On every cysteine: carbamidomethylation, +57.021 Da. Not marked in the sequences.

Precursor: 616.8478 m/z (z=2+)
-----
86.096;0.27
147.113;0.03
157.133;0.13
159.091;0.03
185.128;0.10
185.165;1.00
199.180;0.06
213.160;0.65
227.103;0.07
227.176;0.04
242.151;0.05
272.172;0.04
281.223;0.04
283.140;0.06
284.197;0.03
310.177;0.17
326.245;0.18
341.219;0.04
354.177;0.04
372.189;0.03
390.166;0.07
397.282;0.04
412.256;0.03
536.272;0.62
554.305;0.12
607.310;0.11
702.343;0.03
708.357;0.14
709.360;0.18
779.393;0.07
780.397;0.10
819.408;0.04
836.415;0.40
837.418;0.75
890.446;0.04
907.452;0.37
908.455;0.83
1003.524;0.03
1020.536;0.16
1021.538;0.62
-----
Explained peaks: y_1 (147.11); y_2 (310.18); y_4 (536.27); y_5 (607.31); y_6 (708.36); y_7 (779.39); y_8 (836.42); y_9 (907.45); y_10 (1020.54); b_2 (213.16); b_3 (326.25); b_4 (397.28); a_2 (185.17); IA-CO internal (157.13); IA internal (185.13); II-CO internal (199.18); PE internal (227.10); II internal (227.18); IAG internal (242.15); PEY internal (390.17); imm(L/I) (86.10)
ID: VIIAGATAPEYK (very high)
PTMs: none; Formula: C57H93N13O17; Theoretical neutral mass: 1231.6812 Da; Share of listed intensity explained: 60%; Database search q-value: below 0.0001; Species: Pisum sativum; Measured neutral mass: 1231.681 Da

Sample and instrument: The sample comes from Lathyrus oleraceus. Experimental condition: material: chloroplast membrane fraction; extract: sucrose gradient membrane fraction, in-gel tryptic digest. Digestion enzyme: trypsin. Measured on Orbitrap Eclipse.